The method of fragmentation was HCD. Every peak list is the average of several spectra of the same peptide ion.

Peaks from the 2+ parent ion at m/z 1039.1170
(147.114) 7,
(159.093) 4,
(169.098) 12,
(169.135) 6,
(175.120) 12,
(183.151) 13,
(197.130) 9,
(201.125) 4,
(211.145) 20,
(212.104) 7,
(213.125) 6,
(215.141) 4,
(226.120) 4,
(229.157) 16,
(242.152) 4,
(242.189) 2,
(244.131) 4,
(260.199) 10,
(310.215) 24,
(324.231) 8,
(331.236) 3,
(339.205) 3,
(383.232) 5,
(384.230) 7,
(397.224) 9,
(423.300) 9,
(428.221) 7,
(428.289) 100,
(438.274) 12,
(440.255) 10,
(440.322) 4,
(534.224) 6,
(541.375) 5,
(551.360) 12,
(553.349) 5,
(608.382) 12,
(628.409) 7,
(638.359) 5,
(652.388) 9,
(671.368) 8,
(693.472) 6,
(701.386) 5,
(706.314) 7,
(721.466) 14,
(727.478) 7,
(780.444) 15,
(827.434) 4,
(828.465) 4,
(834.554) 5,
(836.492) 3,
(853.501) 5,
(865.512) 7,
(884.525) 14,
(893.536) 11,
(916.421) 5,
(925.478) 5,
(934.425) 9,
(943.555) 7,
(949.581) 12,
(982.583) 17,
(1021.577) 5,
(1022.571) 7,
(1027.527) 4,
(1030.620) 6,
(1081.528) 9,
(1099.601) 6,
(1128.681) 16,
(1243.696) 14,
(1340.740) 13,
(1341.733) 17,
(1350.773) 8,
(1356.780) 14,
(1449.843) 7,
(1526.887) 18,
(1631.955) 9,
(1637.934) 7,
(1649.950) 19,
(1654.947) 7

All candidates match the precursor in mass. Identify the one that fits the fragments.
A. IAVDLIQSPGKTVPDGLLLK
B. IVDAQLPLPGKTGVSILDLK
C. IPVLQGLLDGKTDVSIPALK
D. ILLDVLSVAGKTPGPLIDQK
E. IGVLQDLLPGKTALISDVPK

IPVLQGLLDGKTDVSIPALK, choice C. Matched b and y ions: 3 for A, 3 for B, 26 for C, 2 for D and 5 for E.

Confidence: 99%
Peaks accounted for: 147.114 y1, 169.098 int. PA, 169.135 int. PV-CO, 183.151 a2, 197.130 int. PV, 201.125 int. SI, 211.145 b2, 242.152 int. LQ, 242.189 y2-H2O, 260.199 y2, 310.215 b3, 331.236 y3, 423.300 b4, 428.289 y4, 438.274 int. PVLQ, 541.375 y5, 551.360 b5, 608.382 b6, 628.409 y6, 693.472 a7, 721.466 b7, 727.478 y7, 834.554 b8, 884.525 y17 2+, 943.555 y9, 949.581 b9, 982.583 y19 2+, 1030.620 p-NH3 2+, 1128.681 y11, 1243.696 y12, 1350.773 b13, 1356.780 y13, 1449.843 b14, 1526.887 y15, 1631.955 b16-H2O, 1637.934 y16-NH3, 1649.950 b16, 1654.947 y16